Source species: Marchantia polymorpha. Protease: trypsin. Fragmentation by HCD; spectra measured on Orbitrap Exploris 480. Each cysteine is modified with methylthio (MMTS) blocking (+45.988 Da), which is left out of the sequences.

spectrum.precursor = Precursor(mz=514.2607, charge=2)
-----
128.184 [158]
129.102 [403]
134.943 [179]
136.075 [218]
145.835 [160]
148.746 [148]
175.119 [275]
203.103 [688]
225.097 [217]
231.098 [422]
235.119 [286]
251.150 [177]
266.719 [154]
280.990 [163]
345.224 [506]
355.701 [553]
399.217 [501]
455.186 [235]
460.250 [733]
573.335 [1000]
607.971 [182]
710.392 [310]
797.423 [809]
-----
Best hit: TESHIDAVR
Match confidence: 0.99
PTMs: none; Theoretical neutral mass: 1026.5094 Da; Precursor error: -2.5 ppm; Explained intensity: 76%; Bonds covered: 6 of 8; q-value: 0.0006; Order not fixed by the main ion series: T1-E2, A7-V8
Annotation: 175.119 y1, 345.224 y3, 460.250 y4, 573.335 y5, 710.392 y6, 355.701 y6^2+, 797.423 y7, 399.217 y7^2+, 231.098 b2, 455.186 b4, 203.103 a2, 225.097 int SH, 251.150 int HI